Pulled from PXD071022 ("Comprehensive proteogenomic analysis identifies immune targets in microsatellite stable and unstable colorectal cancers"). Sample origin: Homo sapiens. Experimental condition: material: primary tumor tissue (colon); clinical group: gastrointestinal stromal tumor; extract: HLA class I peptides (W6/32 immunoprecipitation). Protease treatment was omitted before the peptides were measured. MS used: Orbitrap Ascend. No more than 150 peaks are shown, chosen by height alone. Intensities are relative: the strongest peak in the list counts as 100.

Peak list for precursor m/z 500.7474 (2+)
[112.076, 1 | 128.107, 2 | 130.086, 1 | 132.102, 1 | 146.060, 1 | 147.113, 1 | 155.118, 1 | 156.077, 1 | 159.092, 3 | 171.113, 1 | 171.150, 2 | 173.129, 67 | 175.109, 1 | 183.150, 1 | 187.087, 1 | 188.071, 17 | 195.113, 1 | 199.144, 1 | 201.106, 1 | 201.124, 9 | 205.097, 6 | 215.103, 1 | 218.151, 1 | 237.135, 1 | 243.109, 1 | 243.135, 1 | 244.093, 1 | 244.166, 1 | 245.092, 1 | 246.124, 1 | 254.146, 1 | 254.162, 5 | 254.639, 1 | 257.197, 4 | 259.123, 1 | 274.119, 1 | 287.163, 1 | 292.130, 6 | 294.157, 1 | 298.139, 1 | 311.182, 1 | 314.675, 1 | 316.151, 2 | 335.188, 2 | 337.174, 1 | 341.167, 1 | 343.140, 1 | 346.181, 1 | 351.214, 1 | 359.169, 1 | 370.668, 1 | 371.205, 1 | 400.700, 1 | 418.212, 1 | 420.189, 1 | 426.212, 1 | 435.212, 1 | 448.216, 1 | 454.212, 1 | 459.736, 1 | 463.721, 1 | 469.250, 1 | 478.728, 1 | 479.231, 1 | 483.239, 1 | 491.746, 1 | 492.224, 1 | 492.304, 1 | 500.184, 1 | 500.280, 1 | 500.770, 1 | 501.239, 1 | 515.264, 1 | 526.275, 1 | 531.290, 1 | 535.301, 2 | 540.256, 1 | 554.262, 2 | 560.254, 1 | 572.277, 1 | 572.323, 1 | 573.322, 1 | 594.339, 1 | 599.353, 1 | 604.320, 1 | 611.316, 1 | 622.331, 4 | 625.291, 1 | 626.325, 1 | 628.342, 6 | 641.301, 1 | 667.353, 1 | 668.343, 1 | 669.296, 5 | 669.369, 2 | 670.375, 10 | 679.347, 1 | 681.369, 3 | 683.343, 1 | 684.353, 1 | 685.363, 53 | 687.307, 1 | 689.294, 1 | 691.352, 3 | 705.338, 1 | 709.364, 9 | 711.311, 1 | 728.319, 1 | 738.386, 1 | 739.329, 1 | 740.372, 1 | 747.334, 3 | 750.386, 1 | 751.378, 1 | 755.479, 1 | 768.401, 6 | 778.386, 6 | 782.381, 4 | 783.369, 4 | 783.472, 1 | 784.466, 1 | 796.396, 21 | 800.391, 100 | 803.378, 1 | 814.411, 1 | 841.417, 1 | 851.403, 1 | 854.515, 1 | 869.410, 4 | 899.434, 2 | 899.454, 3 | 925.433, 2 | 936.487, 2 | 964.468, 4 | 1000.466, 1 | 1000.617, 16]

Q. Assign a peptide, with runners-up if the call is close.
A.
1. RPPPSSSSW | 99%

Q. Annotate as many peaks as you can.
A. 159.09 -> imm W; 187.09 -> y1-H2O+; 205.10 -> y1+; 237.14 -> b2-NH3+; 254.16 -> b2+; 274.12 -> y2-H2O+; 292.13 -> y2+; 346.18 -> b7-H2O++; 351.21 -> b3+; 491.75 -> precursor-H2O++; 535.30 -> b5+; 594.34 -> a6+; 604.32 -> b6-H2O+; 622.33 -> b6+; 681.37 -> a7+; 691.35 -> b7-H2O+; 709.36 -> b7+; 747.33 -> y7+; 768.40 -> a8+; 778.39 -> b8-H2O+; 796.40 -> b8+